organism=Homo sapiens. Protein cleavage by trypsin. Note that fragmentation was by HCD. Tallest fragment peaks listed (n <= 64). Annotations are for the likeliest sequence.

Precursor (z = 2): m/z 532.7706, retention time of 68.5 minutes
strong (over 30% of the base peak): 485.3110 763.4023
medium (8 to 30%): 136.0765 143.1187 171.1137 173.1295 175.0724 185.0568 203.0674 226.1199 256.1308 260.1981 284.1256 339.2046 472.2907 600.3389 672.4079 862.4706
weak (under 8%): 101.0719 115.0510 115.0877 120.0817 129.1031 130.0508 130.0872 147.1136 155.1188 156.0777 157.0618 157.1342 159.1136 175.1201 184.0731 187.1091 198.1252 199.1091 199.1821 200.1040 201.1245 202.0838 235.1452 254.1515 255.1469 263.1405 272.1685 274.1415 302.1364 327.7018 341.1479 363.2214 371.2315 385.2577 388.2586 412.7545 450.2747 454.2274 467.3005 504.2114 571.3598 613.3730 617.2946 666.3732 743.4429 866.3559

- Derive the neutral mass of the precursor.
  Take the m/z, subtract 1.00728, multiply what remains by 2, and you get 1063.527 Da.

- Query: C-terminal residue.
  Residue: lysine (K).

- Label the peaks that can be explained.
  147.1136 (y1) | 260.1981 (y2) | 388.2586 (y3) | 485.3110 (y4) | 600.3389 (y5) | 763.4023 (y6) | 862.4706 (y7) | 203.0674 (b2) | 302.1364 (b3) | 129.1031 (y1-H2O) | 130.0872 (y1-NH3) | 371.2315 (y3-NH3) | 467.3005 (y4-H2O) | 185.0568 (b2-H2O) | 284.1256 (b3-H2O) | 175.0724 (a2) | 274.1415 (a3) | 159.1136 (int. SV-CO) | 187.1091 (int. SV) | 198.1252 (int. PQ-CO) | 226.1199 (int. PQ) | 235.1452 (int. VY-CO) | 263.1405 (int. VY) | 339.2046 (int. PQL) | 341.1479 (int. DPQ) | 504.2114 (int. YDPQ) | 101.0719 (imm Q) | 136.0765 (imm Y)

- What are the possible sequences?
  DSVYDPQLK
Probability: 0.99

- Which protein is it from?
  Carbonic anhydrase 5A, mitochondrial (CA5A, P35218), residues 73 to 81.

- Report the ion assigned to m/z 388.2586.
  Assignment for m/z 388.2586: y3, i.e. the last 3 residues (QLK), charge 1+.